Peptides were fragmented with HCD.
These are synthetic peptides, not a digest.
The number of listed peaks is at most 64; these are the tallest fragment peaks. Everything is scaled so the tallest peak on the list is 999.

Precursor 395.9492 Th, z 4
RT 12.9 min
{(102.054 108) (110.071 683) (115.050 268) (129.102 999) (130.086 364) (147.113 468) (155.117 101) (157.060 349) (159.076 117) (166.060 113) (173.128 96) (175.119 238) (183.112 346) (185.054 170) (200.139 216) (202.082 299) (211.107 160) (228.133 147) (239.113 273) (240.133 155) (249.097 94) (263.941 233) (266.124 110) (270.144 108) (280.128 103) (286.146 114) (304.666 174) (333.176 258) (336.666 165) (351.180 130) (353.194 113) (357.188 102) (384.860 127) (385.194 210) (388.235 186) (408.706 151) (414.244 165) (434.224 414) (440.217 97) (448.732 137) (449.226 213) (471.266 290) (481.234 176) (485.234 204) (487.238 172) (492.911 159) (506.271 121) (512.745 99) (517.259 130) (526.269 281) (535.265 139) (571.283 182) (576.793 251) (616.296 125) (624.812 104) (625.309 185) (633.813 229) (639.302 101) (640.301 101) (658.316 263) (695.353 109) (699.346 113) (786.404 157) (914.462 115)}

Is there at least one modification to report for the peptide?
No modification to report.

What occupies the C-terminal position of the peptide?
Residue: lysine (K).

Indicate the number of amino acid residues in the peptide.
14 residues long.

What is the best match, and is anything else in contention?
#1 SNLNTHQKSHTGEK: 99%

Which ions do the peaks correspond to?
- immonium E, 102.05
- immonium H, 110.07
- y1-H2O, 129.10
- y1-NH3, 130.09
- y1, 147.11
- int(TG), 159.08
- b2-NH3, 185.05
- int(NL-CO), 200.14
- b2, 202.08
- int(NL), 228.13
- int(TH), 239.11
- int(HQ), 266.12
- y5 2+, 286.15
- y3, 333.18
- y9 3+, 351.18
- int(KSH), 353.19
- y10 3+, 384.86
- y7-NH3 2+, 385.19
- y4, 434.22
- y8-H2O 2+, 448.73
- y8-NH3 2+, 449.23
- y9-H2O 2+, 517.26
- y9 2+, 526.27
- y5, 571.28
- y10 2+, 576.79
- b11-NH3 2+, 616.30
- b11 2+, 624.81
- y11-NH3 2+, 625.31
- y11 2+, 633.81
- y6-H2O, 640.30
- y6, 658.32
- y7, 786.40
- y8, 914.46

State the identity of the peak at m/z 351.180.
Identity of m/z 351.180: y9 3+ - the last 9 residues (HQKSHTGEK), charge 3+.

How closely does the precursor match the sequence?
The mass error is -1.6 ppm, as the calculated m/z is 395.9498.